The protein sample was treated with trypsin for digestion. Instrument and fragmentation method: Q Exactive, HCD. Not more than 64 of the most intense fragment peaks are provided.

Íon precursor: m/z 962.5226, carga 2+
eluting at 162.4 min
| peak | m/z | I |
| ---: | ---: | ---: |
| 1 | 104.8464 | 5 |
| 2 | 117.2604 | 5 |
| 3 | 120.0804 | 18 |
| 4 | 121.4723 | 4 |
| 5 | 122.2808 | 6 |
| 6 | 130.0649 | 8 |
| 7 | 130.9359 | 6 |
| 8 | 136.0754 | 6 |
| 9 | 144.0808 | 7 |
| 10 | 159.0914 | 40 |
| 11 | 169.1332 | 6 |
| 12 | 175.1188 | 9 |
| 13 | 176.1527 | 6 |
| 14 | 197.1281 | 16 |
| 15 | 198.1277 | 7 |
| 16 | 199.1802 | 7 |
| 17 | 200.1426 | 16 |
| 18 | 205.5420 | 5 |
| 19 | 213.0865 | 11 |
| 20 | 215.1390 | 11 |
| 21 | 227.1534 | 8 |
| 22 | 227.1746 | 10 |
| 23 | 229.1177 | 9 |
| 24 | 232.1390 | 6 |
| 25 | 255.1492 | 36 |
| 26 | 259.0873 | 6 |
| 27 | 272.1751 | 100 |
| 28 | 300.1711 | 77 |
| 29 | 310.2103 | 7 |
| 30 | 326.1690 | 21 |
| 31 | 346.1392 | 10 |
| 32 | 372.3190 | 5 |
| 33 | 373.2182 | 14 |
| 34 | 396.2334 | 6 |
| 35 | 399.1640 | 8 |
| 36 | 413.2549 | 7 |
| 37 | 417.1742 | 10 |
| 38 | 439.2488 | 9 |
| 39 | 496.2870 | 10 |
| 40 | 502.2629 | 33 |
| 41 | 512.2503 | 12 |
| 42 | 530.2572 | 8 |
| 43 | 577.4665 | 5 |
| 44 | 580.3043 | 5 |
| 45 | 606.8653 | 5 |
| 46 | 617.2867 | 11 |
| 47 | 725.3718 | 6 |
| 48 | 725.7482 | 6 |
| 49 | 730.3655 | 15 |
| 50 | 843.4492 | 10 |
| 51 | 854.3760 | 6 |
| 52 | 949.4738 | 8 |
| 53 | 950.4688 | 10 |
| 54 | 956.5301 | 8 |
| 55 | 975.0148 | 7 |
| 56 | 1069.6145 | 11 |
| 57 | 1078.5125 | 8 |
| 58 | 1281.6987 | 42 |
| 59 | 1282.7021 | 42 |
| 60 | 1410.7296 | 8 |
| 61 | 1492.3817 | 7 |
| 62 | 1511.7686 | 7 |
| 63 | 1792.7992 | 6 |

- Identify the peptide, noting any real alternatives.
    WLLTEPDILLLDEPTR: very high, 99%

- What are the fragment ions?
  y1 = 175.1188; y3 = 373.2182; y4 = 502.2629; y5 = 617.2867; y6 = 730.3655; y7 = 843.4492; y8 = 956.5301; y9 = 1069.6145; y11 = 1281.6987; y12 = 1410.7296; y13 = 1511.7686; b2 = 300.1711; b3 = 413.2549; b4-H2O = 496.2870; a2 = 272.1751; LT-H2O internal = 197.1281; LL-CO internal = 199.1802; PD internal = 213.0865; LT internal = 215.1390; LL internal = 227.1746; DI internal = 229.1177; PDI internal = 326.1690; imm W = 159.0914; y11 M+1 = 1282.7021

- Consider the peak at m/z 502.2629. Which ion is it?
  That's y4 at m/z 502.2629, in other words the last 4 residues (EPTR), charge 1+.

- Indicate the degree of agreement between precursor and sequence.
  The expected m/z is 962.5249, making the error -2.4 ppm.